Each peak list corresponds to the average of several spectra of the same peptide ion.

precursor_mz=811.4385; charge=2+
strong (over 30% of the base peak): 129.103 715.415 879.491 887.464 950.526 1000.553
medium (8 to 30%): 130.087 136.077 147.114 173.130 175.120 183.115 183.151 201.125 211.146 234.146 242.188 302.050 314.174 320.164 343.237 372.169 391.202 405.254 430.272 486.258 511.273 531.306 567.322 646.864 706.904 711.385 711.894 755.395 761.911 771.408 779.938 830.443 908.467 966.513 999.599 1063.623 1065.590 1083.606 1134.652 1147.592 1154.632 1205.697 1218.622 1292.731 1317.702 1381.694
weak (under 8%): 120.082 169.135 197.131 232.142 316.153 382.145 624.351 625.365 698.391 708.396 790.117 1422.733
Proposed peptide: VTESAALAGYKWLGR
Certainty: secure
Molecular formula: C74H116N20O21; Matched intensity: 25%; Bonds covered: 11 of 14; From protein: Fructose-1,6-bisphosphatase 1 class 2 (glpX, P0A9C9); Location: 12-26; Protein's organism: Escherichia coli; Order not fixed by the main ion series: G9-K11, W12-L13
Peak labels:
mz,ion
950.526,y8
879.491,y7
1063.623,y9
175.120,y1
136.077,imm Y
1134.652,y10
201.125,b2
761.911,y14^2
183.115,b2-H2O
1205.697,y11
1292.731,y12
173.130,a2
531.306,y4
711.894,y13^2 isotope
711.385,y13^2
646.864,y12^2
232.142,y2

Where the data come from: Sample species: Escherichia coli. The fragments were produced by HCD.